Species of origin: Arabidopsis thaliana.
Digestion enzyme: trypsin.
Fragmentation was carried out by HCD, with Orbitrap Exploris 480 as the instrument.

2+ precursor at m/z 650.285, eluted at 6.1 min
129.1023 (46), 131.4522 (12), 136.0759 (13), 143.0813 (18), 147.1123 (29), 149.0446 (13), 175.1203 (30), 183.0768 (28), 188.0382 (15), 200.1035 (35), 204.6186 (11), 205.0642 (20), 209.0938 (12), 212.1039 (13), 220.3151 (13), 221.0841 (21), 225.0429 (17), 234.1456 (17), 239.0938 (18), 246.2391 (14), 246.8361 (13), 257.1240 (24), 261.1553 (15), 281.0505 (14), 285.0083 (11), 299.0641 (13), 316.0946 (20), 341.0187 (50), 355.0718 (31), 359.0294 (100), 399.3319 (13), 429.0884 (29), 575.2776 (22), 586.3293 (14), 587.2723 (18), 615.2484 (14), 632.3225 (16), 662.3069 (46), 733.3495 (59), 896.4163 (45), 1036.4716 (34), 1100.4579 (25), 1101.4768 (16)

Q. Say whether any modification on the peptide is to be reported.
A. Yes. To be listed: oxidation on M4.

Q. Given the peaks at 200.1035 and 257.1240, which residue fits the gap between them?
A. The residue mass of glycine (G) is 57.0215, which matches the gap of 57.0205.

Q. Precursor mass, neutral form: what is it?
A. 1298.555 Da, from (m/z − 1.00728) × 2.

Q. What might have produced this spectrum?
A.
* AQGM(ox)YASADQNK | 99%

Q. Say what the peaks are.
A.
y1 147.1123
y2 261.1553
y5 575.2776
y6 662.3069
y7 733.3495
y8 896.4163
y10 1100.4579
b2 200.1035
b3 257.1240
y1-H2O 129.1023
y10-CH4SO 1036.4716
b2-NH3 183.0768
imm(Y) 136.0759

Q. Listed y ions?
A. y1, y2, y5, y6, y7, y8 and y10.

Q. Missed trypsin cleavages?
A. None were missed.

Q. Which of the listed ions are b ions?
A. b2 and b3.